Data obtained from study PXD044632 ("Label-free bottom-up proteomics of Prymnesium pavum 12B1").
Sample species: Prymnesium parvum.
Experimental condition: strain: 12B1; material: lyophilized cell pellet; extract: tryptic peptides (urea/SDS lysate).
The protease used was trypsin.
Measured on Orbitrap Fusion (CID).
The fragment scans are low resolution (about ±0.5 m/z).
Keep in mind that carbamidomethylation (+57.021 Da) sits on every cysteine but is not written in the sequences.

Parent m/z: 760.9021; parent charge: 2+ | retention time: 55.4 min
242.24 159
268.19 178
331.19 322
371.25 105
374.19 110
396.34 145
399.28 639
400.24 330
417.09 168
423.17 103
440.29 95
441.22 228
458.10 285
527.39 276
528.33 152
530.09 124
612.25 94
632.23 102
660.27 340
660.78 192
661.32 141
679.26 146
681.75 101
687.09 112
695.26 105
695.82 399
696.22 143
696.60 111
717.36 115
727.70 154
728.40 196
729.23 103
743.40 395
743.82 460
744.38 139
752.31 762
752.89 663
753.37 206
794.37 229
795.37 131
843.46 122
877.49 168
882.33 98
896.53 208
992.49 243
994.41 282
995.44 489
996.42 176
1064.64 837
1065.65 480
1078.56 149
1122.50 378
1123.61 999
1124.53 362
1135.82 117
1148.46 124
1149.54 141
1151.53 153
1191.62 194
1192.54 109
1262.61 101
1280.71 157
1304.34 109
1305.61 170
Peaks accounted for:
242.24,b2
371.25,b3
399.28,y4
441.22,b8^2
527.39,y5
679.26,b6
752.31,precursor-18^2
794.37,b7
795.37,b7 iso1
994.41,b9
1122.50,b10
1191.62,a11
1262.61,y12-17
Top candidate: LQENGHDSLKPVAI (near certain)
Modified residues: none; Theoretical neutral mass: 1519.7995 Da; Precursor error: -6.4 ppm; Matched intensity: 24%; Cleavages seen: 7 of 13; Protein match: Plant heme peroxidase family profile domain-containing protein (AB1Y20_001053, A0AB34K9R8); Protein positions: 290-303; Observed mass: 1519.790 Da; Stretches of unproven order: L1-Q2, N4-H6, P11-I14